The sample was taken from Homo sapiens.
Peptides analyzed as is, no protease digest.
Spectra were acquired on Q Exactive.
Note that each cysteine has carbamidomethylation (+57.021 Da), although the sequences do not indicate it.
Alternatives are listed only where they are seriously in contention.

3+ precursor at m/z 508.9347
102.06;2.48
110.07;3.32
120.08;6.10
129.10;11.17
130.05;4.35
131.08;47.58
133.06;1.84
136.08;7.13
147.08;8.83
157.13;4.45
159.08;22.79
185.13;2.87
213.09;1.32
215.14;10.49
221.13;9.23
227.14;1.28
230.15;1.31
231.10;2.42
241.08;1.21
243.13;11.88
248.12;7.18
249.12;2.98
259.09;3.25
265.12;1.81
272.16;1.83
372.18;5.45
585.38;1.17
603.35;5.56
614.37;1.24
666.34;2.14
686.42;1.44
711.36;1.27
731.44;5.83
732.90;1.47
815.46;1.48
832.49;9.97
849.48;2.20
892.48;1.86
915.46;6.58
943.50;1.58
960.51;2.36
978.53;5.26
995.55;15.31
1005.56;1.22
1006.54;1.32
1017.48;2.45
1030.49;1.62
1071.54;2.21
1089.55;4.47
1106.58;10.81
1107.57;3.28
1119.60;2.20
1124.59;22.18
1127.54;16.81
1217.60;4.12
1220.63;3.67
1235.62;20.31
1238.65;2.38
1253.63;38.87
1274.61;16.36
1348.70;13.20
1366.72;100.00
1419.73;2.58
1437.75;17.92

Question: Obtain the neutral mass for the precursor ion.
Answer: Neutral mass: 1523.782 Da; formula: (m/z − 1.00728) × 3.

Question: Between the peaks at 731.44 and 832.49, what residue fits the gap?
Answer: Gap 101.05: threonine (T), residue mass 101.05.

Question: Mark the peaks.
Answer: 147.08 (y1 +Q); 248.12 (y2 +T); 603.35 (y5 +KLN); 731.44 (y6 +K); 832.49 (y7 +T); 995.55 (y8 +Y); 1124.59 (y9 +E); 1253.63 (y10 +E); 1366.72 (y11 +L); 1437.75 (y12 +A); 159.08 (b2 +SA); 272.16 (b3 +L); 130.05 (y1-NH3); 231.10 (y2-NH3); 815.46 (y7-NH3); 978.53 (y8-NH3); 1106.58 (y9-H2O); 1107.57 (y9-NH3); 1235.62 (y10-H2O); 1348.70 (y11-H2O); 1419.73 (y12-H2O); 131.08 (a2); 157.13 (int AL-CO); 185.13 (int AL); 215.14 (int LE-CO); 230.15 (int TK); 241.08 (int EE-H2O); 243.13 (int LE); 259.09 (int EE); 265.12 (int YT); 372.18 (int LEE); 102.06 (E immonium); 136.08 (Y immonium)

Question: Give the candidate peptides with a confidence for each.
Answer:
  SALEEYTKKLNTQ 99%

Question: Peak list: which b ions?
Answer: b2 and b3.